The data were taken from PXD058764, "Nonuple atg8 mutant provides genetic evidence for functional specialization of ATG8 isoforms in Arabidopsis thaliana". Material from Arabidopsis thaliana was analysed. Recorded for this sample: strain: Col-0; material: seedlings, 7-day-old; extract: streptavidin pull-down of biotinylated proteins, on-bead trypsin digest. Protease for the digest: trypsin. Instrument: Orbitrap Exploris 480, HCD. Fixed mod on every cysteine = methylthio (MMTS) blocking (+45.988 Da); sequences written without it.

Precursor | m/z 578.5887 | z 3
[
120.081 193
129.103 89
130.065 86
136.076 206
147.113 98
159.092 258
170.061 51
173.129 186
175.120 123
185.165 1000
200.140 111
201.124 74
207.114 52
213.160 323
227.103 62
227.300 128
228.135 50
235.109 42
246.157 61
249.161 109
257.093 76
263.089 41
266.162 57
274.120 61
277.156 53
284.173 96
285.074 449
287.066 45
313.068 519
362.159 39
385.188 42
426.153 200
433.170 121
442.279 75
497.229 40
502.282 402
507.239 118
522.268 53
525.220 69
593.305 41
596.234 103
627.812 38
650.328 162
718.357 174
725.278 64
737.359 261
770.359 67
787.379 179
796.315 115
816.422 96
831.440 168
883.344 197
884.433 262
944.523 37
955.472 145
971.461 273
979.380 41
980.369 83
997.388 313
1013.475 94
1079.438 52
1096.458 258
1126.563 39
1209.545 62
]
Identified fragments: y(1) +K = 147.11, y(2) +H = 284.17, y(3) +C = 433.17, y(4) +Y = 596.23, y(5) +E = 725.28, y(6) +A = 796.32, y(7) +S = 883.34, y(8) +N = 997.39, y(9) +V = 1096.46, y(10) +I = 1209.55, b(2) +VI = 213.16, b(3) +C = 362.16, b(4) +Y = 525.22, y(1)-H2O = 129.10, y(2)-H2O = 266.16, y(8)-H2O = 979.38, y(8)-NH3 = 980.37, y(9)-NH3 = 1079.44, a(2) = 185.17, a(4) = 497.23, ICY internal = 426.15, imm(Y) = 136.08
First choice: VICYIVNSAEYCHK
Estimated probability: 99%
Other candidates: nothing close
PTMs: only the fixed ones
Precursor error: -0.1 ppm
Matched intensity: 40%
Backbone bonds with an ion: 12 of 13
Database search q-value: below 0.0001
Order not fixed by the main ion series: V1-I2